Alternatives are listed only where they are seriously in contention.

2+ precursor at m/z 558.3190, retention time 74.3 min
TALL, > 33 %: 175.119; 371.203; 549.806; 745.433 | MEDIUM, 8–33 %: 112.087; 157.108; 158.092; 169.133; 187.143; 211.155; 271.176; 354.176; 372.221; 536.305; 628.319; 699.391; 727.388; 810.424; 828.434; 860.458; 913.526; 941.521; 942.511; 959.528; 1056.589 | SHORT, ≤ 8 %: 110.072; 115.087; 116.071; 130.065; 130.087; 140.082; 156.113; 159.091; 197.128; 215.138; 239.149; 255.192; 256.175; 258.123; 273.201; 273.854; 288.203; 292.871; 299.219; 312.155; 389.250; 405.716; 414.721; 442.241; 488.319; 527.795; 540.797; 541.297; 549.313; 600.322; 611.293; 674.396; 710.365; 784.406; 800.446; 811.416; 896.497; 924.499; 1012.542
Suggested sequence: RVDAWVTLR
How sure: 99%
Next best: none
Mods: none
Theoretical neutral mass: 1114.6247 Da
Intensity explained: 84%
Bonds covered: 8 of 8
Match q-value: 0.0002
Fragment ions: [(175.119, "y1"), (288.203, "y2"), (389.250, "y3"), (488.319, "y4"), (674.396, "y5"), (745.433, "y6"), (860.458, "y7"), (959.528, "y8"), (256.175, "b2"), (371.203, "b3"), (442.241, "b4"), (628.319, "b5"), (727.388, "b6"), (828.434, "b7"), (414.721, "b7++"), (941.521, "b8"), (157.108, "y1-H2O"), (158.092, "y1-NH3"), (271.176, "y2-NH3"), (372.221, "y3-NH3"), (942.511, "y8-NH3"), (239.149, "b2-NH3"), (354.176, "b3-NH3"), (611.293, "b5-NH3"), (710.365, "b6-NH3"), (810.424, "b7-H2O"), (811.416, "b7-NH3"), (405.716, "b7-H2O++"), (924.499, "b8-NH3"), (600.322, "a5"), (699.391, "a6"), (913.526, "a8"), (549.313, "prec-H2O++"), (549.806, "prec-NH3++"), (187.143, "internal TL-CO"), (197.128, "internal TL-H2O"), (215.138, "internal TL"), (258.123, "internal AW"), (112.087, "imm(R-NH3)"), (159.091, "imm(W)")]

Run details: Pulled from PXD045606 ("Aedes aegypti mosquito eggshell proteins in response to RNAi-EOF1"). Species of origin: Aedes aegypti aegypti. Sample conditions: material: eggshell from mature ovarian follicles; extract: 6 M guanidine hydrochloride extraction, gel band; time: 4 days after blood meal. Digestion: trypsin. What were the spectra measured on? Q Exactive Plus.